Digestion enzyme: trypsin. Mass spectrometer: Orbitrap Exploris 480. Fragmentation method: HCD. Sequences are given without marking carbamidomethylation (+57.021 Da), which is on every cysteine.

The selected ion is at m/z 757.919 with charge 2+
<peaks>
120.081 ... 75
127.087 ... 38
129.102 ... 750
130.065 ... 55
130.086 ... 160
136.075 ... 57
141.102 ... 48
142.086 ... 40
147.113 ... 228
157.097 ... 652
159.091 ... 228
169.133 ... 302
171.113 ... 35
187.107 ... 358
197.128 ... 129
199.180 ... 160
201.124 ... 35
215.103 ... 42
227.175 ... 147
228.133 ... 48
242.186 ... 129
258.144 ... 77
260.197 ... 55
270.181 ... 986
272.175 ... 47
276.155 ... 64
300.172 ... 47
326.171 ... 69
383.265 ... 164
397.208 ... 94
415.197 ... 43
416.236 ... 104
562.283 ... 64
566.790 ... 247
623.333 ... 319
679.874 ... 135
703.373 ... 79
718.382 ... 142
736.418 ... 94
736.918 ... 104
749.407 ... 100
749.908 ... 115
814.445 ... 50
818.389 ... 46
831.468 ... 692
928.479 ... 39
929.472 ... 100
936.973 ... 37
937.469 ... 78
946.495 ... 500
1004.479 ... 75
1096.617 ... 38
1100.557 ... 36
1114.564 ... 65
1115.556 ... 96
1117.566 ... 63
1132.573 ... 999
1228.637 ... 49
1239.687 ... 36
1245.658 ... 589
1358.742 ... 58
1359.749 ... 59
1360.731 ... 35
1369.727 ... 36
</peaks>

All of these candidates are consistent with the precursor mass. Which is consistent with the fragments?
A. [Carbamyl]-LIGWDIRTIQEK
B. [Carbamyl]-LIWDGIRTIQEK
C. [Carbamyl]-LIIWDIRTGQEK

C
b and y ions matched in the spectrum: 9 for A, 9 for B and 17 for C.

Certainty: probable
Explained peaks: y1 147.11; y2 276.16; y5 562.28; y6 718.38; y7 831.47; y7++ 416.24; y8 946.50; y9 1132.57; y9++ 566.79; y10 1245.66; y10++ 623.33; y11 1358.74; y11++ 679.87; b1 157.10; b2 270.18; b3 383.27; b10 1239.69; y1-NH3 130.09; y2-H2O 258.14; y7-NH3 814.45; y8-H2O 928.48; y8-NH3 929.47; y9-H2O 1114.56; y9-NH3 1115.56; y10-NH3 1228.64; a1 129.10; a2 242.19; precursor-NH3++ 749.41; int. II-CO 199.18; int. II 227.18; int. IW-CO 272.18; int. IW 300.17; int. IWD 415.20; imm(W) 159.09; precursor-NH3++ iso1 749.91; y11 iso1 1359.75